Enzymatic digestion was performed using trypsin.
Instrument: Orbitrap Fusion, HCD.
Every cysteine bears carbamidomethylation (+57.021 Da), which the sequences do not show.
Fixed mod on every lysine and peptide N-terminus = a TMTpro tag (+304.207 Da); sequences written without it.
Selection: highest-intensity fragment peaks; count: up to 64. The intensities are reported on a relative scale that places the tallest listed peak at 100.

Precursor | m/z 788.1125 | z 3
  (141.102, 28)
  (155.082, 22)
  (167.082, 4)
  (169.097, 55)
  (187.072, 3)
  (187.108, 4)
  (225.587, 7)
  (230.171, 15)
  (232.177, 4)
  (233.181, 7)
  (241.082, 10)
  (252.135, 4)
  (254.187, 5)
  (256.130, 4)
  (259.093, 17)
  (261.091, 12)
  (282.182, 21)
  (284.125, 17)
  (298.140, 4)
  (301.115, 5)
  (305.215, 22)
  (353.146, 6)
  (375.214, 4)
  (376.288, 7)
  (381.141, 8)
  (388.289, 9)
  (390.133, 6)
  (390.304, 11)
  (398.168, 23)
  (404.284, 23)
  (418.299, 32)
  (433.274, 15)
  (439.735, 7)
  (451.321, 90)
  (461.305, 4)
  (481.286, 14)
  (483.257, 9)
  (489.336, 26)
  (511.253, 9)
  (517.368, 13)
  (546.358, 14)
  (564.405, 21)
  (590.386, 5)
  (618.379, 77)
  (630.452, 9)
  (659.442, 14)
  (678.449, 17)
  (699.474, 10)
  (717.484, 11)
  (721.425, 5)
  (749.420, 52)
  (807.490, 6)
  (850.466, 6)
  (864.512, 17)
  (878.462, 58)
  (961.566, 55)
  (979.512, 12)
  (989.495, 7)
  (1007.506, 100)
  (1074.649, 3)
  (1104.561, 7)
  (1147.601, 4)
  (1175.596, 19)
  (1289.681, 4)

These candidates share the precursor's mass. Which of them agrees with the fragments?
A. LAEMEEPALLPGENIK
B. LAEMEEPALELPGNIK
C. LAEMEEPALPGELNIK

A; LAEMEEPALLPGENIK.

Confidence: 99%
Ion assignments:
- 451.321: y1
- 564.405: y2
- 678.449: y3
- 807.490: y4
- 864.512: y5
- 961.566: y6
- 481.286: y6++
- 1074.649: y7
- 418.299: b1
- 489.336: b2
- 618.379: b3
- 749.420: b4
- 878.462: b5
- 1007.506: b6
- 1104.561: b7
- 1175.596: b8
- 989.495: b6-H2O
- 390.304: a1
- 590.386: a3
- 721.425: a4
- 850.466: a5
- 979.512: a6
- 1147.601: a8
- 141.102: int PA-CO
- 155.082: int PG
- 169.097: int PA
- 187.072: int GE
- 241.082: int EE-H2O
- 259.093: int EE
- 261.091: int EM
- 282.182: int PAL
- 284.125: int PGE
- 298.140: int EPA
- 301.115: int GEN
- 390.133: int EME
- 398.168: int PGEN
- 511.253: int PGENI
- 305.215: whole tag